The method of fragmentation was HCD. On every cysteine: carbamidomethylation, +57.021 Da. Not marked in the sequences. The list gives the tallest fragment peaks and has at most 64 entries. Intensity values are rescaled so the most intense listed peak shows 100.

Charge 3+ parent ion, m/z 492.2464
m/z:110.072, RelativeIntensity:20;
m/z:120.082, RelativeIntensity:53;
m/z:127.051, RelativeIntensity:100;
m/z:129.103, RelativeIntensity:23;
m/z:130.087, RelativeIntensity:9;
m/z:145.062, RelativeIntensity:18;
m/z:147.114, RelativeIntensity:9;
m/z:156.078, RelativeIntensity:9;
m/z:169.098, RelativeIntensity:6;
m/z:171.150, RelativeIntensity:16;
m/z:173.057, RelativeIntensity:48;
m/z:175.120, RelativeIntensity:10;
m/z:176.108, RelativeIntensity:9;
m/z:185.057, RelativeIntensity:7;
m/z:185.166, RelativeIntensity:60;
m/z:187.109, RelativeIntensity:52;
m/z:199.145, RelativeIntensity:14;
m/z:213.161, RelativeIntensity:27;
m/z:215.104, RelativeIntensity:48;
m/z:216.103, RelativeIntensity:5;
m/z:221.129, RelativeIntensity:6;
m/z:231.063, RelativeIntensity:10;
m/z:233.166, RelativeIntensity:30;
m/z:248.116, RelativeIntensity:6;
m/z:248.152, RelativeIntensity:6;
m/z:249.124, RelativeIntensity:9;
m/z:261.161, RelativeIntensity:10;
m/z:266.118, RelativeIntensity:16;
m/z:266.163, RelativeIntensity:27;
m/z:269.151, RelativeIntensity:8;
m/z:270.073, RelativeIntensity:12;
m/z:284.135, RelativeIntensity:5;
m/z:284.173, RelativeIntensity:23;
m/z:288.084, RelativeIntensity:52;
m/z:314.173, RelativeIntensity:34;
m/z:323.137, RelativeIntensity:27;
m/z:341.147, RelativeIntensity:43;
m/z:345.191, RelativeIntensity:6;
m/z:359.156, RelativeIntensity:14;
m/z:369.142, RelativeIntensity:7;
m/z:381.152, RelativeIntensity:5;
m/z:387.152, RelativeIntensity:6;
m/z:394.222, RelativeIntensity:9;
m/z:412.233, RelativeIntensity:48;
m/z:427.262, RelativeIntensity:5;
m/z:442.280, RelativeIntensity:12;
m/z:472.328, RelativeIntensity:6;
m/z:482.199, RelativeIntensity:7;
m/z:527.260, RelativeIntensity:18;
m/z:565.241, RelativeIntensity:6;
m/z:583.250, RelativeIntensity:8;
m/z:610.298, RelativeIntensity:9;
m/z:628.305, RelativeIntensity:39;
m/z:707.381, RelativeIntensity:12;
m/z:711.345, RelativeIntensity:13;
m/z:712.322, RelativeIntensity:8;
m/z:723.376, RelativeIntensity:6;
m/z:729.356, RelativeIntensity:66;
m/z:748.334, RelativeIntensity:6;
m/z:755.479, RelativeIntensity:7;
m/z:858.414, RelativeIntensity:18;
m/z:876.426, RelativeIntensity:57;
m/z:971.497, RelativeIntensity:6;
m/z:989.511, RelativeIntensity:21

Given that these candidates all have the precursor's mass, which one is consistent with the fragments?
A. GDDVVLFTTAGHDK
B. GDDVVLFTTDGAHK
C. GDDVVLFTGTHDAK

Answer B: GDDVVLFTTDGAHK. Per candidate, the matched b and y ions number 9 for A, 11 for B and 8 for C.

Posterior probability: 0.99
Assignments: 147.114 = y1 +K, 284.173 = y2 +H, 412.233 = y4 +GA, 527.260 = y5 +D, 628.305 = y6 +T, 729.356 = y7 +T, 876.426 = y8 +F, 989.511 = y9 +L, 173.057 = b2 +GD, 288.084 = b3 +D, 387.152 = b4 +V, 129.103 = y1-H2O, 130.087 = y1-NH3, 266.163 = y2-H2O, 394.222 = y4-H2O, 610.298 = y6-H2O, 711.345 = y7-H2O, 858.414 = y8-H2O, 971.497 = y9-H2O, 270.073 = b3-H2O, 369.142 = b4-H2O, 145.062 = a2, 359.156 = a4, 171.150 = internal-VV-CO, 185.166 = internal-VL-CO, 187.109 = internal-DV-CO, 199.145 = internal-VV, 213.161 = internal-VL, 215.104 = internal-DV, 221.129 = internal-FT-CO, 231.063 = internal-DD, 233.166 = internal-LF-CO, 249.124 = internal-FT, 261.161 = internal-LF, 314.173 = internal-DVV, 381.152 = internal-DGAH, 110.072 = Imm-H, 120.082 = Imm-F